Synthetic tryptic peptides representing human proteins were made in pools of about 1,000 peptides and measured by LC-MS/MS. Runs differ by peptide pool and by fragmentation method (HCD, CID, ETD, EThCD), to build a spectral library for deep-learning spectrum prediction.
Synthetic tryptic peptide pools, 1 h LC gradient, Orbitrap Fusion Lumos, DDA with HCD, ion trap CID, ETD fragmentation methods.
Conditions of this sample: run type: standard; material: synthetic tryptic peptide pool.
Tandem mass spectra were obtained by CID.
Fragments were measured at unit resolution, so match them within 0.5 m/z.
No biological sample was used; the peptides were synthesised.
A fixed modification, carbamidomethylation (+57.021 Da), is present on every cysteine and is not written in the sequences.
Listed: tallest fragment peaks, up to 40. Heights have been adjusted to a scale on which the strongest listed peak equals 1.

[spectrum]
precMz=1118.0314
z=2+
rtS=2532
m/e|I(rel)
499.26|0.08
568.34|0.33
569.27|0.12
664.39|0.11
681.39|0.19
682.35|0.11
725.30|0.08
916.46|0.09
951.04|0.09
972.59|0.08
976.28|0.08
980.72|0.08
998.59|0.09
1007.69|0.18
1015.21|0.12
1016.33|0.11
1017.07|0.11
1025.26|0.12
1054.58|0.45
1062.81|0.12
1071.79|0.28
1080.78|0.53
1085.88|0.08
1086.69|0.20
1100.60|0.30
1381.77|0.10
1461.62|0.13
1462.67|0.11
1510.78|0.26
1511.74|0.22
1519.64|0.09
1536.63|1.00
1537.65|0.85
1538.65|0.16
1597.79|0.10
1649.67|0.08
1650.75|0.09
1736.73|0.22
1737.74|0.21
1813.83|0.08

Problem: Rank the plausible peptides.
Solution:
- SANLISIPIYHATESSEM[+15.9949]AQG [0.99]

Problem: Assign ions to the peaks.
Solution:
ion	m/z
y14	1536.63
y14 M+1	1537.65
b20++	1080.78
b10-H2O	1054.58
b6-H2O	568.34
b14	1510.78
b14 M+1	1511.74
y16	1736.73
y16 M+1	1737.74
b7-H2O	681.39
b13	1381.77
b15	1597.79
y17-H2O++	916.46
y15 M+1	1650.75
y14-NH3	1519.64
y15	1649.67
b17	1813.83
y7	725.30
b5	499.26

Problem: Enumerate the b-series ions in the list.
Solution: b5, b13, b14, b15, b17 and b20.

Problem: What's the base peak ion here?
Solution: The ion observed at m/z 1536.63 is y14. It represents the last 14 residues (PIYHATESSEMAQG), charge 1+.